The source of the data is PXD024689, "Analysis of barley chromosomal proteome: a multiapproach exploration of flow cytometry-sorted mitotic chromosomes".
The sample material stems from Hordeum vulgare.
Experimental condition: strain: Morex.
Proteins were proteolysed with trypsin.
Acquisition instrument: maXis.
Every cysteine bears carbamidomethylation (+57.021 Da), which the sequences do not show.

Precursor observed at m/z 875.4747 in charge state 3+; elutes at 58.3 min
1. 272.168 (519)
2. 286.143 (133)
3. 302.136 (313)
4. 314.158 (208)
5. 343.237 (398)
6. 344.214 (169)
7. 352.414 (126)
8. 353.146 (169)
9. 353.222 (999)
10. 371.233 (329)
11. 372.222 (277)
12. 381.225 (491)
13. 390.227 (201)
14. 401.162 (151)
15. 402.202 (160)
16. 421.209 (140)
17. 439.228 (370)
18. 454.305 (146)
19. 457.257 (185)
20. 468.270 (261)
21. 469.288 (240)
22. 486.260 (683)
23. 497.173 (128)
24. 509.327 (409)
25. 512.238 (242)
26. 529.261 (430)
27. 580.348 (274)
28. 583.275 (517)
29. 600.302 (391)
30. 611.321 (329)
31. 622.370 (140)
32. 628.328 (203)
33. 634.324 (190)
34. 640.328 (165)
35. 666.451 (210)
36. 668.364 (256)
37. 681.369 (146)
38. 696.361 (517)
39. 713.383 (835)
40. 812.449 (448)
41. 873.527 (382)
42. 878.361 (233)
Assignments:
int. SVD	302.136
a4	343.237
b4-H2O	353.222
b4	371.233
y3	381.225
b5	486.260
y4	509.327
b6-NH3	583.275
b6	600.302
b7-NH3	696.361
b7	713.383
b8	812.449
Possible identities:
1. ALSVDNLVSENALTFADLEIKPHK, 90%
Calculated monoisotopic mass: 2623.3857 Da
Mass error: +6.3 ppm
Explained intensity: 48%
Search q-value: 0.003
Protein: Predicted protein (LOC123401508, F2CUT7)
Taxon: Hordeum vulgare
Neutral mass: 2623.402 Da